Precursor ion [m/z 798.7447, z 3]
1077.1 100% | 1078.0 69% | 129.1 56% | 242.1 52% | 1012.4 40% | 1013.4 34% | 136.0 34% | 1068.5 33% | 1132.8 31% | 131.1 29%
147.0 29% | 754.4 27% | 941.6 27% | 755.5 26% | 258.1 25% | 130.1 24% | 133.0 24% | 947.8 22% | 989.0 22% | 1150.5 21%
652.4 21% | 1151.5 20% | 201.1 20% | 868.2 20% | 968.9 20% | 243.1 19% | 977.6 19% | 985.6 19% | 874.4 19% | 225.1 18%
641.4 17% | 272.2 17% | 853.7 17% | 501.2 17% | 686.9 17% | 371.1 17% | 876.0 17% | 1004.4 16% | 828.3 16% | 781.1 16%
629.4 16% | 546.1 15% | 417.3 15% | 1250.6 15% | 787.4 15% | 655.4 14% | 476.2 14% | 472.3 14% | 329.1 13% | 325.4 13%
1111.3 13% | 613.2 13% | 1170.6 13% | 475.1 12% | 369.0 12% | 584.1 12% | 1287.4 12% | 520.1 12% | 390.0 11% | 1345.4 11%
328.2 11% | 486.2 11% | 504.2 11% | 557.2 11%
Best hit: LQEAADLFKEVFEEAKEAQAK (prob. 90%)
Modifications: none; Formula: C107H168N26O36; Calculated mass: 2393.2115 Da; Error: +0.3 ppm; Share of listed intensity explained: 32%; Cleavages seen: 8 of 20; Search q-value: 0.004; Protein: Nuclear pore complex protein Nup153 (ranbp2.L, A0A8J1MB46); Observed mass: 2393.212 Da
Peak annotations:
| m/z | ion |
|---|---|
| 147.0 | y1 |
| 417.3 | y4 |
| 546.1 | y5 |
| 874.4 | y8 |
| 1150.5 | y10 |
| 941.6 | y16++ |
| 1012.4 | y18++ |
| 1077.1 | y19++ |
| 242.1 | b2 |
| 371.1 | b3 |
| 129.1 | y1-H2O |
| 201.1 | y2-NH3 |
| 328.2 | y3-H2O |
| 329.1 | y3-NH3 |
| 225.1 | b2-NH3 |

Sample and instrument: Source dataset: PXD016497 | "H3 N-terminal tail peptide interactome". Sample organism: Xenopus laevis. The sample: material: egg extract; extract: biotinylated H3.3 N-terminal tail peptide pull-down, streptavidin beads. Proteins were digested with trypsin. The measurements used Orbitrap Fusion as the mass spectrometer and HCD for fragmentation. Fragments were measured at unit resolution, so match them within 0.5 m/z.